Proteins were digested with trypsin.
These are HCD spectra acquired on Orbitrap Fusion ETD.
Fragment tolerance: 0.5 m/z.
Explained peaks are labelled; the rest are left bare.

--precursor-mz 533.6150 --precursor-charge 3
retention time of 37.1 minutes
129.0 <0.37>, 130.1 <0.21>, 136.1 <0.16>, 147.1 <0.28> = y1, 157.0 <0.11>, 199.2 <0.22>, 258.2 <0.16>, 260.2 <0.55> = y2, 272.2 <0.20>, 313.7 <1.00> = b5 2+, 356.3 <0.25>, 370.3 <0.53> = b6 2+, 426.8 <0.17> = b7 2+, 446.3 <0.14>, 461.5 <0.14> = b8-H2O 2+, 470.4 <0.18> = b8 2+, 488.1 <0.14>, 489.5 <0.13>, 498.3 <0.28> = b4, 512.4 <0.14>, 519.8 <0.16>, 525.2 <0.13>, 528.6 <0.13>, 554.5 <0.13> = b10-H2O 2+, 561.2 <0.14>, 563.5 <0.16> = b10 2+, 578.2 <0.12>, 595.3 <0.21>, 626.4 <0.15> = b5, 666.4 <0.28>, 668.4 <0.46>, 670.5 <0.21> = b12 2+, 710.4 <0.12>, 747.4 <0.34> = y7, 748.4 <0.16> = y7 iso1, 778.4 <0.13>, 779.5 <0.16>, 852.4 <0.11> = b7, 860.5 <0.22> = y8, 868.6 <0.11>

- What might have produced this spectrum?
  M(ox)RGHQLLSADVDIK
Posterior probability: 0.95

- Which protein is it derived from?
  Vesicle-fusing ATPase (Nsf, P46460), residues 414 to 427.

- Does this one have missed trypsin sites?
  The chain stayed uncut after R2, which makes 1.